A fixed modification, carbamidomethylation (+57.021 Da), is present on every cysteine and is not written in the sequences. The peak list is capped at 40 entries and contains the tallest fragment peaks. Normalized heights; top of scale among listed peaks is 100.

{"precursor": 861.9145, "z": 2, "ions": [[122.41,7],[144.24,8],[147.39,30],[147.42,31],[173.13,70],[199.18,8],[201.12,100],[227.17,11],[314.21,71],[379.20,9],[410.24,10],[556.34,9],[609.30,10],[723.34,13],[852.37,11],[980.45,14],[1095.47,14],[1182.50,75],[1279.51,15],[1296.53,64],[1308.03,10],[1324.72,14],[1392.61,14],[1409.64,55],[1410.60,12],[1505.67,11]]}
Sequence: SIILNSDQENTEMTK
How sure: confident
Molecular formula: C70H119N19O29S
Calculated monoisotopic mass: 1721.8142 Da
Precursor mass error: +0.2 ppm
Explained intensity: 78%
Bonds covered: 10 of 14
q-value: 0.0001
From protein: Midasin (LOC113494871, A0A7E5VLK3)
Protein's organism: Trichoplusia ni
Observed mass: 1721.814 Da
Order not fixed by the main ion series: S1-I2, T11-E12, M13-K15
Assigned peaks: 173.13 a2 | 201.12 b2 | 314.21 b3 | 379.20 y3 | 609.30 y5 | 723.34 y6 | 852.37 y7 | 980.45 y8 | 1095.47 y9 | 1182.50 y10 | 1279.51 y11-NH3 | 1296.53 y11 | 1392.61 y12-NH3 | 1409.64 y12 | 1505.67 y13-NH3

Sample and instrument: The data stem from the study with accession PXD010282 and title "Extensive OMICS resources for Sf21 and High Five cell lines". The study's record names Spodoptera frugiperda and Trichoplusia ni. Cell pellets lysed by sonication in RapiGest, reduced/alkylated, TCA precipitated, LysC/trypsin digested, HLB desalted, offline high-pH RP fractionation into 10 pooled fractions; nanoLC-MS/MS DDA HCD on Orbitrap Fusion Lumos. Recorded for this sample: strain: High Five; material: cells; extract: tryptic peptides, high pH reversed-phase prefractionated; method: MaxQuant Andromeda peak list, HCD FTMS. The protein sample was treated with trypsin for digestion. These are deconvoluted peaks, so an ion of higher charge, the precursor included, can appear at its 1+ m/z.